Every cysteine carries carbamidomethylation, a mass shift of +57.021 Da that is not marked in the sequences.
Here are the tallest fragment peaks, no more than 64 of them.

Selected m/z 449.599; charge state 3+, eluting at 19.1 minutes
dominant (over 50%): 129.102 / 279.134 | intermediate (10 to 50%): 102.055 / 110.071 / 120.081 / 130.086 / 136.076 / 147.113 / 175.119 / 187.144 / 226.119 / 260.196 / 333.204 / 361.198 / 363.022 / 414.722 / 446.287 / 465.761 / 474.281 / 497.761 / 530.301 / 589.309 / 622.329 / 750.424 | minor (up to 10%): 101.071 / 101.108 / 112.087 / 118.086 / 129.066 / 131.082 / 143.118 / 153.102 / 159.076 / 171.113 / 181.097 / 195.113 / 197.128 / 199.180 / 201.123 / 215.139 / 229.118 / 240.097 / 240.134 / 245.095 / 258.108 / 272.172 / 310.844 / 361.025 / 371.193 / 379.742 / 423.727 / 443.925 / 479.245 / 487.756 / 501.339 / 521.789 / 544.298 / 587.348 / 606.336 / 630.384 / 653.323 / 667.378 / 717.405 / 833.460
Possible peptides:
1. RGFIDKEQLLK | very high
Modified residues: none | Elemental formula: C61H103N17O17 | Backbone bonds with an ion: 8 of 10 | From protein: Glucose-1-phosphate thymidylyltransferase (rfbA, C7G9J9) | Protein positions: 261-271 | Order not shown by the fragments: R1-F3
Annotated peaks:
mz,ion
101.07,imm Q
101.11,imm K
102.06,imm E
112.09,imm R-NH3
120.08,imm F
129.10,y1-H2O
130.09,y1-NH3
147.11,y1
187.14,y3++
260.20,y2
333.20,a3
361.20,b3
371.19,int(EQL)
379.74,y6++
414.72,b7-H2O++
423.73,b7++
443.93,precursor-NH3+++
446.29,a4
474.28,b4
479.25,b8-NH3++
487.76,b8++
501.34,y4
544.30,b9++
589.31,b5
630.38,y5
717.41,b6

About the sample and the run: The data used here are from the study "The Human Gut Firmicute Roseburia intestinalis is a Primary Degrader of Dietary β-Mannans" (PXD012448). This one is from Roseburia intestinalis L1-82. Proteins were digested with trypsin. Tandem mass spectra were obtained on Q Exactive by means of HCD fragmentation.